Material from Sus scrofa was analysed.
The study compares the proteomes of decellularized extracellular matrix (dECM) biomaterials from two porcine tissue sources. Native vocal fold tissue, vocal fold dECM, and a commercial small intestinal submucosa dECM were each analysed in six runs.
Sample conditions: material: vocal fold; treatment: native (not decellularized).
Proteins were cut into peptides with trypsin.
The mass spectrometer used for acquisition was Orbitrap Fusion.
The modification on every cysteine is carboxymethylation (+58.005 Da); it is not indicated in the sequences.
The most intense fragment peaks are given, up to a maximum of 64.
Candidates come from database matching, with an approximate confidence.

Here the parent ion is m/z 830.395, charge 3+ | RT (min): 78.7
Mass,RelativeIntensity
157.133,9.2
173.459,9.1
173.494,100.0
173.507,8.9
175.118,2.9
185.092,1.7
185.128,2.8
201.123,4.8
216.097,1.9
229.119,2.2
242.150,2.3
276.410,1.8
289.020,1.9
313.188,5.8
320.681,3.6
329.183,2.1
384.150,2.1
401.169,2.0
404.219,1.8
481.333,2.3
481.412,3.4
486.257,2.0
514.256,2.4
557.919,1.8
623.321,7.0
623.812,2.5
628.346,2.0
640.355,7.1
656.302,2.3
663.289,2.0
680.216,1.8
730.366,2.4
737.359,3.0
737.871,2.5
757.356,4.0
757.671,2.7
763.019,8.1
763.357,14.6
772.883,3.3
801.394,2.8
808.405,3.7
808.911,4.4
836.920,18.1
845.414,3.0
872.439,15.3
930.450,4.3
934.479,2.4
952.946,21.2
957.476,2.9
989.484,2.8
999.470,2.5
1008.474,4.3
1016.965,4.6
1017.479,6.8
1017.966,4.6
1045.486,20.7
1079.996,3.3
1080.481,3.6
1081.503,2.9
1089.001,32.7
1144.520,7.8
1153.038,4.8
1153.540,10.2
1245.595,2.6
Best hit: ALQSGQCAGAALDVFTEEPPRDR (99%)
Elemental formula: C104H165N31O38S
Theoretical neutral mass: 2488.1653 Da
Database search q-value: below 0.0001
Observed mass: 2488.163 Da
Order not fixed by the main ion series: A1-L2, L12-D13, V14-F15, T16-E18, P19-D22
Explained peaks:
  157.133 a2
  175.118 y1
  185.128 b2
  201.123 internal LD-CO
  216.097 internal QS
  229.119 internal LD
  242.150 internal LQ
  313.188 b3
  320.681 y5^2+
  329.183 internal LQS
  623.321 y10^2+
  640.355 y5
  737.359 y12^2+
  772.883 y13^2+
  808.405 y14^2+
  808.911 y14^2+ 13C
  836.920 y15^2+
  872.439 y16^2+
  952.946 y17^2+
  999.470 y8
  1008.474 y18-NH3^2+
  1016.965 y18^2+
  1045.486 y19^2+
  1079.996 y20-H2O^2+
  1080.481 y20-NH3^2+
  1089.001 y20^2+
  1144.520 y21-NH3^2+
  1153.038 y21^2+
  1153.540 y21^2+ 13C